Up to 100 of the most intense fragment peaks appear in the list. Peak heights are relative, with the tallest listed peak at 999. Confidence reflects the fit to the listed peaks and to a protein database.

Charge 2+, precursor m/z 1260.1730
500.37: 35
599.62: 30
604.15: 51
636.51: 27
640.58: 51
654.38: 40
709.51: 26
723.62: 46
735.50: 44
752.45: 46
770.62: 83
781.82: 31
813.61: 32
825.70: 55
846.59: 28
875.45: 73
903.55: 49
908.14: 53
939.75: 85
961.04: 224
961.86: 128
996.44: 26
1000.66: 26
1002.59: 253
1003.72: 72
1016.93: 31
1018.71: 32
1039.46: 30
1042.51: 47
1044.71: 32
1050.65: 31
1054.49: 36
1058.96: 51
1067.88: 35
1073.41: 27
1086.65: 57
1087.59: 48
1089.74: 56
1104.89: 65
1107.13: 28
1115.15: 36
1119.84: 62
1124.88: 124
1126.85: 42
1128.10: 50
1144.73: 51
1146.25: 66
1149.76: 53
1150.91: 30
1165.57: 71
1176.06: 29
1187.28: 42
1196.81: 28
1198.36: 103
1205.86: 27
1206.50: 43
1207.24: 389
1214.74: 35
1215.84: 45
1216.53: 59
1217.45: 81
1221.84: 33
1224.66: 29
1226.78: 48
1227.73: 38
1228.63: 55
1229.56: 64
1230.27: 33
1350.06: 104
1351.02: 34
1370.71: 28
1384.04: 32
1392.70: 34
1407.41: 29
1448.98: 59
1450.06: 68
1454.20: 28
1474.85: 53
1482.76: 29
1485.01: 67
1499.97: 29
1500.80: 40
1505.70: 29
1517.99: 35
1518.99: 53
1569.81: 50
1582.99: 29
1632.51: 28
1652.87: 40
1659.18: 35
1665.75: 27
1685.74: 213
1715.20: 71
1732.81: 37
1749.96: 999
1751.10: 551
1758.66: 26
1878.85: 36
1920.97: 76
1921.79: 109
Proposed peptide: VETGVIK(carb)PGM(ox)VVTFGPTGLTTEVK
How sure: less likely
Peaks accounted for: b7-H2O = 752.45; b7 = 770.62; y18++ = 961.04; y10 = 1002.59; y10 isotope = 1003.72; b10-NH3 = 1054.49; y11 = 1149.76; y11 isotope = 1150.91; y13 = 1350.06; y13 isotope = 1351.02; b13 = 1370.71; y14 = 1448.98; b14-H2O = 1499.97; b14-NH3 = 1500.80; b14 = 1517.99; y16 = 1652.87; y17 = 1749.96; y17 isotope = 1751.10; y18 = 1920.97; y18 isotope = 1921.79

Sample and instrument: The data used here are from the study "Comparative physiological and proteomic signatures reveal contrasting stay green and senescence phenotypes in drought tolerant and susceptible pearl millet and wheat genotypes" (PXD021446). The study's record names Triticum aestivum and [Pennisetum] glaucum subsp. monodii. Sample conditions: extract: total protein, SDS-PAGE pre-fractionated, in-gel tryptic digest. Digestion was done with trypsin. Mass spectrometer: LTQ Orbitrap Elite. Fragmentation method: CID. MS2 resolution: low (0.5 m/z tolerance).